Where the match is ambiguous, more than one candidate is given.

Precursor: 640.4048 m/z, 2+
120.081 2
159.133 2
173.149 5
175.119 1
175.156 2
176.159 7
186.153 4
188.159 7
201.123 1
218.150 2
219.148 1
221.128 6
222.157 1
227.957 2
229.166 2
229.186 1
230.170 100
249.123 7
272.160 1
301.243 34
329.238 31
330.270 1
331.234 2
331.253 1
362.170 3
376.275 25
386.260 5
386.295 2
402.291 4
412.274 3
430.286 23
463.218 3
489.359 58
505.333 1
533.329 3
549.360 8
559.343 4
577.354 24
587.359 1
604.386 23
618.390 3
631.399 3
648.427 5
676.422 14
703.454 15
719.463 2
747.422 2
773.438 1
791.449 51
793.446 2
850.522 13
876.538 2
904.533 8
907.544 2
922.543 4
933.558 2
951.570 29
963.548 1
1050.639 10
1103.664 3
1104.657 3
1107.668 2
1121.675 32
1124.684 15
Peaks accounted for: 376.275 y(1), 489.359 y(2), 604.386 y(3), 703.454 y(4), 850.522 y(5), 951.570 y(6), 329.238 b(1), 430.286 b(2), 577.354 b(3), 676.422 b(4), 791.449 b(5), 904.533 b(6), 587.359 y(3)-NH3, 933.558 y(6)-H2O, 412.274 b(2)-H2O, 559.343 b(3)-H2O, 773.438 b(5)-H2O, 301.243 a(1), 402.291 a(2), 549.360 a(3), 648.427 a(4), 876.538 a(6), 631.399 precursor-H2O++, 221.128 int. TF-CO, 249.123 int. TF, 362.170 int. FVD, 463.218 int. TFVD, 120.081 imm(F), 230.170 whole tag
Assignment: [TMT6plex]-VTFVDLK[TMT6plex], 99%
Monoisotopic mass: 1278.7953 Da
Mass error: -0.2 ppm
Matched intensity: 79%
Protein match: LD40489p (SF2, Q9V3W7)
Organism: Drosophila melanogaster
Measured neutral mass: 1278.795 Da
Order not shown by the fragments: none

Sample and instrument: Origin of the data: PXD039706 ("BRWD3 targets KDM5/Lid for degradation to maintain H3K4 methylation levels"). This sample is of Drosophila melanogaster origin. Digestion protease: trypsin. Data were collected with HCD fragmentation on Orbitrap Fusion.